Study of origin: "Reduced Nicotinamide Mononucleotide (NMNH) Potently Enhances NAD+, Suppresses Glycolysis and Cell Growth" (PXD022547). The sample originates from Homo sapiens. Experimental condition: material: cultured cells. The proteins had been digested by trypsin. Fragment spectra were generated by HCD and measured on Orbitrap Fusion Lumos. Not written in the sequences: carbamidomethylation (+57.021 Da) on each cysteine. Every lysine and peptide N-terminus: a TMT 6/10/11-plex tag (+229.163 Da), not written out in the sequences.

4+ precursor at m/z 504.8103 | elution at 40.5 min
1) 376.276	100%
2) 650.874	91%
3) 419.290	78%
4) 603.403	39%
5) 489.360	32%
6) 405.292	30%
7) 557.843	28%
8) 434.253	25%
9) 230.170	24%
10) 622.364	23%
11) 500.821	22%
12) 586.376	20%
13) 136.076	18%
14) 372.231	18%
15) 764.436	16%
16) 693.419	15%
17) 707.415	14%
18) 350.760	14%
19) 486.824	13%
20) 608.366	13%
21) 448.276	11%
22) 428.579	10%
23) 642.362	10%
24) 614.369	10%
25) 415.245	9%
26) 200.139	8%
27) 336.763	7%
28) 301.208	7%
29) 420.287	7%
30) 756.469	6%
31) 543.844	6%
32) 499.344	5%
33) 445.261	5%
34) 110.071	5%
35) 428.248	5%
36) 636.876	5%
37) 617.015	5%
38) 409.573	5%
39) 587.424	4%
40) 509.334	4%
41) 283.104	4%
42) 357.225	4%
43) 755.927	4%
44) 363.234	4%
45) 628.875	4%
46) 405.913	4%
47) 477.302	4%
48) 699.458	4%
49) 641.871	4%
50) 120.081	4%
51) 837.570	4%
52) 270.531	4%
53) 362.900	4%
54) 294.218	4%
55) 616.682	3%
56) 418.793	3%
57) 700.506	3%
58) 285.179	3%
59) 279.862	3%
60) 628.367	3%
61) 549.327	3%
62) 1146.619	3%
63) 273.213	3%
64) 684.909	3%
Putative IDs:
1. KLHYNEGLNIK - near certain
Molecular formula: C84[13C]12H157N20[15N]3O23
Error: -0.8 ppm
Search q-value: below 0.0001
Measured neutral mass: 2015.212 Da
Fragment annotation:
1) 376.276	100% y1
2) 650.874	91% b7²⁺
3) 419.290	78% b3²⁺
4) 603.403	39% y3
5) 489.360	32% y2
6) 405.292	30% ?
7) 557.843	28% b5²⁺
8) 434.253	25% b7³⁺
9) 230.170	24% intact tag
10) 622.364	23% b6²⁺
11) 500.821	22% b4²⁺
12) 586.376	20% y3-NH3
13) 136.076	18% Y immonium
14) 372.231	18% b5³⁺
15) 764.436	16% b9²⁺
16) 693.419	15% ?
17) 707.415	14% b8²⁺
18) 350.760	14% b2²⁺
19) 486.824	13% ?
20) 608.366	13% ?
21) 448.276	11% ?
22) 428.579	10% ?
23) 642.362	10% b7-NH3²⁺
24) 614.369	10% ?
25) 415.245	9% b6³⁺
26) 200.139	8% ?
27) 336.763	7% ?
28) 301.208	7% ?
29) 420.287	7% ?
30) 756.469	6% ?
31) 543.844	6% ?
32) 499.344	5% ?
33) 445.261	5% ?
34) 110.071	5% H immonium
35) 428.248	5% ?
36) 636.876	5% ?
37) 617.015	5% ?
38) 409.573	5% ?
39) 587.424	4% b1
40) 509.334	4% ?
41) 283.104	4% ?
42) 357.225	4% ?
43) 755.927	4% b9-NH3²⁺
44) 363.234	4% ?
45) 628.875	4% ?
46) 405.913	4% ?
47) 477.302	4% ?
48) 699.458	4% y4-NH3
49) 641.871	4% b7-H2O²⁺
50) 120.081	4% ?
51) 837.570	4% b3
52) 270.531	4% ?
53) 362.900	4% ?
54) 294.218	4% b1²⁺
55) 616.682	3% ?
56) 418.793	3% ?
57) 700.506	3% b2
58) 285.179	3% ?
59) 279.862	3% b3³⁺
60) 628.367	3% ?
61) 549.327	3% b5-NH3²⁺
62) 1146.619	3% ?
63) 273.213	3% ?
64) 684.909	3% ?